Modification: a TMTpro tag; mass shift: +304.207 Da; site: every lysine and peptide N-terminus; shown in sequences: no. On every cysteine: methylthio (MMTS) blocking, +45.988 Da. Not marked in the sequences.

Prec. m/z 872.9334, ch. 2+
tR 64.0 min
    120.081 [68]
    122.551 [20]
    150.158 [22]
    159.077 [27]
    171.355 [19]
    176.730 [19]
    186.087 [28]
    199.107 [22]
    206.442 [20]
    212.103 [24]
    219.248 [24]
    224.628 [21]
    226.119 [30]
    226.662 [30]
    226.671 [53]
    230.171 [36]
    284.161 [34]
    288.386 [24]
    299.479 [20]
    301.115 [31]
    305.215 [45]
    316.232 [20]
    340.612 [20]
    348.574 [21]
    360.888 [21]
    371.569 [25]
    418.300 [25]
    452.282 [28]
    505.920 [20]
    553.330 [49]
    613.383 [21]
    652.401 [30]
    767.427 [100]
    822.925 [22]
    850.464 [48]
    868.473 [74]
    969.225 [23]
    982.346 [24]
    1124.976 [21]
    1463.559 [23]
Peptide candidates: {"FTVDTISAGQGDVM": "low, 55%", "anything else": "low, 45%"}
Fragment annotation: 767.43 = b4; 868.47 = b5; 120.08 = imm(F); 553.33 = b2; 850.46 = b5-H2O; 305.22 = intact tag; 301.12 = int(QGD); 652.40 = b3; 452.28 = b1

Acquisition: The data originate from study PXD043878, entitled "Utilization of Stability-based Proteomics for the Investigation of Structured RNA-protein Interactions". This one is from Homo sapiens. Experimental condition: strain: LNCaP; material: nuclear lysate. Protein digestion was performed with trypsin. Instrument: Orbitrap Exploris 480; fragmentation: HCD.